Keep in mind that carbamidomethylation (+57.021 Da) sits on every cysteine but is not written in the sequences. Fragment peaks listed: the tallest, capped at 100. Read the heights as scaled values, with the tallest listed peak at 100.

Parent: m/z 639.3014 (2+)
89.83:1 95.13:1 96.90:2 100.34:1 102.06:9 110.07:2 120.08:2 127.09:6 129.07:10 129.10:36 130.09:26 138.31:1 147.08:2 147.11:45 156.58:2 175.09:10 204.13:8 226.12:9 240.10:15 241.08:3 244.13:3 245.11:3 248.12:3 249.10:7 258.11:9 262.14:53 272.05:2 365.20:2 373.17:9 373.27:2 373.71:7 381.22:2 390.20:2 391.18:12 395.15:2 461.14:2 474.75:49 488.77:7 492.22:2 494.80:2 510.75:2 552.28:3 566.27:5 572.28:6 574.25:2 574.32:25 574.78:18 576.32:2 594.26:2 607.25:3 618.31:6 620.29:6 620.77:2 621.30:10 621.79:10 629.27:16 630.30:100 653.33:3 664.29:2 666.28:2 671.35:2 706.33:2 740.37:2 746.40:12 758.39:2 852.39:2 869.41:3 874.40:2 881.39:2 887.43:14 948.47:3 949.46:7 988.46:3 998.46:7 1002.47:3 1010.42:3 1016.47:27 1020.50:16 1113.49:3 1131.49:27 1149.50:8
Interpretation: EQASRVSEEDK [99%]
Calculated monoisotopic mass: 1276.5895 Da; Mass error: -1.0 ppm; Explained intensity: 63%; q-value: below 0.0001; Protein match: Probable leucine--tRNA ligase, mitochondrial (Lars2, Q8VDC0); Organism: Mus musculus; Order not fixed by the main ion series: S4-R5
Labelled peaks:
y1: 147.11
y2: 262.14
y3: 391.18
y5: 607.25
y6: 706.33
y8: 949.46
y9: 1020.50
y9++: 510.75
y10++: 574.78
b2: 258.11
b5: 572.28
b6: 671.35
b7: 758.39
b8: 887.43
b9: 1016.47
b10: 1131.49
y1-H2O: 129.10
y1-NH3: 130.09
y2-H2O: 244.13
y2-NH3: 245.11
y3-H2O: 373.17
y10-NH3++: 566.27
b2-H2O: 240.10
b2-NH3: 241.08
b7-H2O: 740.37
b8-H2O: 869.41
b9-H2O: 998.46
b10-H2O: 1113.49
a1: 102.06
p-H2O++: 630.30

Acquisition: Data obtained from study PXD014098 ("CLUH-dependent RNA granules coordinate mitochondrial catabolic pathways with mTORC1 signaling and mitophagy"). Species: Mus musculus. The sample: material: primary hepatocytes; genotype: liver-specific Cluh knockout. Peptides were produced with trypsin as the protease. The peptide ions were fragmented by HCD; the mass spectrometer was Q Exactive.